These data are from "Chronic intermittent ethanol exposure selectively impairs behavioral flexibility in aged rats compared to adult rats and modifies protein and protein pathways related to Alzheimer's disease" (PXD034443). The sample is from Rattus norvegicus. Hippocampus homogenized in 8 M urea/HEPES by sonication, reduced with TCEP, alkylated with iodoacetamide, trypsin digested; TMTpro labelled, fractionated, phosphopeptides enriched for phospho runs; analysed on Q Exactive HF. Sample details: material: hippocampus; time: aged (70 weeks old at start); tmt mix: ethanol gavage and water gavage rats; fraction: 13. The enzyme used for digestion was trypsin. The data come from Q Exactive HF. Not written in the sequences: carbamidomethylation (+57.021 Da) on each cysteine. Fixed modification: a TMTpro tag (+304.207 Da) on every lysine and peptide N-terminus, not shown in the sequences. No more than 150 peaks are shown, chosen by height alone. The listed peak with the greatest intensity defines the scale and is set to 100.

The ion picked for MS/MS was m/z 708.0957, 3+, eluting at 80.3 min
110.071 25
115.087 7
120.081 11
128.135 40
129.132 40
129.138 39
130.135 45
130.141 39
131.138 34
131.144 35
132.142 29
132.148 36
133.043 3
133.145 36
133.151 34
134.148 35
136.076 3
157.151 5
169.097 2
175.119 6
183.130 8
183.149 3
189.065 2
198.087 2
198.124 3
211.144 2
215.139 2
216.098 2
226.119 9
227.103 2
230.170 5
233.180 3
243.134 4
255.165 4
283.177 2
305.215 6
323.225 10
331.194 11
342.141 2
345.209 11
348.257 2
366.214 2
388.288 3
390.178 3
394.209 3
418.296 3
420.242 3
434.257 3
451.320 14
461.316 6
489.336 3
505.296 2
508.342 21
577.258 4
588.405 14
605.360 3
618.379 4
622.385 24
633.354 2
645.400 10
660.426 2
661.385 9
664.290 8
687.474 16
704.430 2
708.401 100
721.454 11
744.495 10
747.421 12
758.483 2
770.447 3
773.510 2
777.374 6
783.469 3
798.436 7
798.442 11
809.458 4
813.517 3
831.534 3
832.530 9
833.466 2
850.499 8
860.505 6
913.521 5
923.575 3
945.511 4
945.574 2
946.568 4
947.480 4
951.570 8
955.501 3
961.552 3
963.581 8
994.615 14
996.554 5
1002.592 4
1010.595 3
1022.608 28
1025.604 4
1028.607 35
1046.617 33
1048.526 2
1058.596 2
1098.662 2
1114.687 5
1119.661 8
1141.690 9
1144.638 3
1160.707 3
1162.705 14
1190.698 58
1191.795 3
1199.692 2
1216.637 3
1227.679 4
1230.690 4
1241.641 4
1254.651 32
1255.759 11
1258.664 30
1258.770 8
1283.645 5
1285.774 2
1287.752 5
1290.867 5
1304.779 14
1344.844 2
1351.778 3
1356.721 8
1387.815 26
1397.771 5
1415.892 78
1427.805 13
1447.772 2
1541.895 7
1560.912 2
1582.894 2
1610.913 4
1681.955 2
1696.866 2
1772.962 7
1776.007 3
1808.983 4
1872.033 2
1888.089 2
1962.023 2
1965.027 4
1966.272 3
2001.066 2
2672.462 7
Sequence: LAVVGSNTIIEVNGK
Match probability: 99%
Chemical formula: C82[13C]14H166N20[15N]4O28; Theoretical neutral mass: 2121.2654 Da; Precursor error: -0.1 ppm; Cleavages seen: 14 of 14; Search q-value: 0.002; Precursor neutral mass: 2121.265 Da; Peptide ends: one end was not made by the enzyme; Residues the ladder does not order: none
Peak labels: reporter ion = 128.135, reporter ion = 129.132, reporter ion = 129.138, reporter ion = 130.135, reporter ion = 130.141, reporter ion = 131.138, reporter ion = 131.144, reporter ion = 132.142, reporter ion = 132.148, reporter ion = 133.145, reporter ion = 133.151, reporter ion = 134.148, whole tag = 305.215, b1 = 418.296, y1 = 451.320, b2 = 489.336, y2 = 508.342, b3 = 588.405, y3-NH3 = 605.360, y3 = 622.385, b4 = 687.474, y4-NH3 = 704.430, y4 = 721.454, b5 = 744.495, b6-H2O = 813.517, b6 = 831.534, y5-NH3 = 833.466, y5 = 850.499, b7 = 945.574, y6 = 963.581, b8-H2O = 1028.607, b8 = 1046.617, b9-H2O = 1141.690, b10-NH3 = 1255.759